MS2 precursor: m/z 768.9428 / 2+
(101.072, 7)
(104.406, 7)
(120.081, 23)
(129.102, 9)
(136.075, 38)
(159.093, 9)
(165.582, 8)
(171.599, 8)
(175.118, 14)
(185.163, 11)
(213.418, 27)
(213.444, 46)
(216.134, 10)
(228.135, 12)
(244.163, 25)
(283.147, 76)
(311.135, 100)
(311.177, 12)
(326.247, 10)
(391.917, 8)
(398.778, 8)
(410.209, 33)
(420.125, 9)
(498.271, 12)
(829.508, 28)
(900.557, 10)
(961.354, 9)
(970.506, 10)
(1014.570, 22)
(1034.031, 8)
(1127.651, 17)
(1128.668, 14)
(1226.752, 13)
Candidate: YFVINAGTVLSKPK [high]
Molecular formula: C73H117N17O19; Error: -0.1 ppm; Cleavages seen: 5 of 13; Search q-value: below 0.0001
Peak assignments:
120.081 → F immonium
129.102 → y1-H2O
136.075 → Y immonium
216.134 → internal SK
228.135 → internal IN
244.163 → y2
283.147 → a2
311.135 → b2
410.209 → b3
829.508 → y8
900.557 → y9
1226.752 → y12

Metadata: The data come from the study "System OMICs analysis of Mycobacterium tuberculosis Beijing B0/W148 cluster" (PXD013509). Species sampled: Mycobacterium tuberculosis. Enzyme: trypsin. The instrument in this experiment was Q Exactive.